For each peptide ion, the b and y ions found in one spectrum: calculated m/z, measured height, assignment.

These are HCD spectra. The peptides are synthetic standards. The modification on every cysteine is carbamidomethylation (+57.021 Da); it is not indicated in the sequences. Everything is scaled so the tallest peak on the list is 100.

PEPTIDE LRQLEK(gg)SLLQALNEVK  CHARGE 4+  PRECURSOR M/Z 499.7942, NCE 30
147.113   13% (y_1)
199.629   2% (b_3++)
245.137   2% (y_4++)
246.181   26% (y_2)
256.171   1% (b_4++)
270.192   9% (b_2)
301.679   6% (y_5++)
320.692   7% (b_5++)
337.198   1% (y_6++)
375.224   10% (y_3)
398.251   14% (b_3)
399.243   5% (b_9+++)
401.227   3% (y_7++)
441.761   7% (b_6++)
441.930   4% (b_10+++)
465.609   2% (b_11+++)
485.277   14% (b_7++)
489.267   72% (y_4)
511.335   26% (b_4)
541.819   41% (b_8++)
598.362   42% (b_9++)
602.351   57% (y_5)
628.362   2% (y_15+++)
640.378   37% (b_5)
662.391   15% (b_10++)
673.388   100% (y_6)
678.896   6% (y_11++)
697.909   13% (b_11++)
801.446   20% (y_7)
882.516   11% (b_6)
914.531   4% (y_8)
969.548   5% (b_7)
1082.632   7% (b_8)
1195.716   1% (b_9)

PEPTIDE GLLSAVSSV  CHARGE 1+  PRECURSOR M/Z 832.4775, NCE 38
118.086   8% (y_1)
171.113   100% (b_2)
205.118   35% (y_2)
284.197   52% (b_3)
292.150   16% (y_3)
371.229   35% (b_4)
442.266   26% (b_5)
541.334   5% (b_6)

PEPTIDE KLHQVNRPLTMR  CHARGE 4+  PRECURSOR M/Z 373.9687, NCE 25
175.119   18% (y_1)
190.126   9% (b_3++)
372.210   18% (y_9+++)
379.245   18% (b_3)
407.207   27% (y_3)
417.896   36% (y_10+++)
444.248   100% (y_7++)
455.591   100% (y_11+++)
493.782   82% (y_8++)
557.811   64% (y_9++)